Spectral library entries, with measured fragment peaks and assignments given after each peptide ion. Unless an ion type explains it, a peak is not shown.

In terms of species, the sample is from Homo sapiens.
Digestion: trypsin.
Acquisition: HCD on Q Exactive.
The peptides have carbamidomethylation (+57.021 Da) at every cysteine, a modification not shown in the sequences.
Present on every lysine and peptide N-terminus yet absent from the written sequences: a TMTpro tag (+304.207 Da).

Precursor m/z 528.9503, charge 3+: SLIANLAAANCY
115.087 100 AA-CO internal
136.076 516 imm Y
143.081 161 AA internal
158.092 94 AN-CO internal
182.081 163 y1
185.128 54 IA internal
186.087 282 AN internal
200.139 53 NL-CO internal
228.134 73 NL internal
257.124 67 AAN internal
275.080 79 NC internal
299.170 80 IAN internal
305.214 74 tag ion
324.101 69 y2-H2O
342.112 150 y2
346.118 55 ANC internal
392.246 463 b1
477.336 160 a2
487.320 135 b2-H2O
505.330 999 b2
590.420 80 a3
618.414 734 b3
689.451 453 b4
775.499 50 a5
803.494 556 b5
Estimated confidence: confident